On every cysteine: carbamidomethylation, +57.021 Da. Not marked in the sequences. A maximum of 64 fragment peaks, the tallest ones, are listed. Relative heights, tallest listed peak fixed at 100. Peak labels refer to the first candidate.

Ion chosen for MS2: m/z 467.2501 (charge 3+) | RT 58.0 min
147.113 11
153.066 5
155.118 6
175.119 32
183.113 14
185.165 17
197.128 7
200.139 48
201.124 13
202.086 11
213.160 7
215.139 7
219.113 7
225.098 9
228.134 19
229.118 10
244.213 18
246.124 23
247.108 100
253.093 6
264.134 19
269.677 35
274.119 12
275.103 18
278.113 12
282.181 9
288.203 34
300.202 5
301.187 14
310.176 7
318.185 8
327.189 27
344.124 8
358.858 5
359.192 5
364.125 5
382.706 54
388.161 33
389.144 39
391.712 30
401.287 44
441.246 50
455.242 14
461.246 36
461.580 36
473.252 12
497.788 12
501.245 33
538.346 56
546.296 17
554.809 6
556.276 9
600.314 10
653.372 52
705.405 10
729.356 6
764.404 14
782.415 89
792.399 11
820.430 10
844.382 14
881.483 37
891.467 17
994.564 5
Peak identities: 175.119 is y1, 185.165 is internal-LV-CO, 200.139 is internal-NL-CO, 201.124 is internal-VE-CO, 213.160 is internal-LV, 225.098 is internal-DH-CO, 228.134 is internal-NL, 229.118 is internal-VE, 253.093 is internal-DH, 264.134 is a2, 269.677 is y4++, 274.119 is b2-H2O, 275.103 is b2-NH3, 278.113 is internal-YN, 288.203 is y2, 318.185 is y5-H2O++, 327.189 is y5++, 382.706 is y6-H2O++, 388.161 is b3-H2O, 389.144 is b3-NH3, 391.712 is y6++, 401.287 is y3, 441.246 is y7++, 461.246 is parent-H2O+++, 461.580 is parent-H2O+++ isotope, 497.788 is y8++, 501.245 is b4-H2O, 538.346 is y4, 546.296 is y9-NH3++, 554.809 is y9++, 600.314 is b5-H2O, 653.372 is y5, 729.356 is b6-H2O, 764.404 is y6-H2O, 782.415 is y6, 844.382 is b7-H2O, 881.483 is y7, 994.564 is y8
Sequence: QYNLVEDHLLR
Conf.: very strong, 99%
Modifications: none; Elemental formula: C62H98N18O19; Calculated mass: 1398.7256 Da; Precursor mass error: +2.1 ppm; Bonds covered: 9 of 10; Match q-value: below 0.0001; Measured neutral mass: 1398.728 Da; Stretches of unproven order: Q1-Y2

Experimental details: Organism: Entamoeba histolytica HM-1:IMSS. Sample details: strain: HM-1:IMSS; material: trophozoites; genotype: HA-EhRacM overexpression; treatment: DSP crosslinking; medium: BIS medium; extract: anti-HA co-immunoprecipitation eluate. Protein digestion was performed with trypsin. Spectra from Orbitrap Fusion Lumos.